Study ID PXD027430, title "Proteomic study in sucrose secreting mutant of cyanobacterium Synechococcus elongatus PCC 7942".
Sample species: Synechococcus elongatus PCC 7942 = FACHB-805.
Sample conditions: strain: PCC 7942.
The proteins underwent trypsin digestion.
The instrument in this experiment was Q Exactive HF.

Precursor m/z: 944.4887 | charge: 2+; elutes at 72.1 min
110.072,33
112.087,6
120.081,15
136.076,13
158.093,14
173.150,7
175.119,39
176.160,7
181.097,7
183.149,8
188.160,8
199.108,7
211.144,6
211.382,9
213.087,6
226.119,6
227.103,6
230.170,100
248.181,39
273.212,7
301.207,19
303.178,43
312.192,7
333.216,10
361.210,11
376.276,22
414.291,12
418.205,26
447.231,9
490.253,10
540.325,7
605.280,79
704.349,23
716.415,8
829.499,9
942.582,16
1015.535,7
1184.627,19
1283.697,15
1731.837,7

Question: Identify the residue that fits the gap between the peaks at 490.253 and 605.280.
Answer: Difference 115.027, in line with aspartate (D) (residue mass 115.027).

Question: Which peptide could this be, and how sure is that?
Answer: [+229.1629]-MEDVPTLLVQDDAGR
Reliability: firm

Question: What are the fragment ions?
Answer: 175.12: y1 | 303.18: y3 | 418.21: y4 | 1184.63: y11 | 1283.70: y12 | 361.21: b1 | 490.25: b2 | 605.28: b3 | 704.35: b4 | 1015.54: b7 | 158.09: y1-17 | 333.22: a1 | 181.10: internal-PT-18 | 199.11: internal-PT | 312.19: internal-PTL | 112.09: immonium R-17 | 230.17: intact tag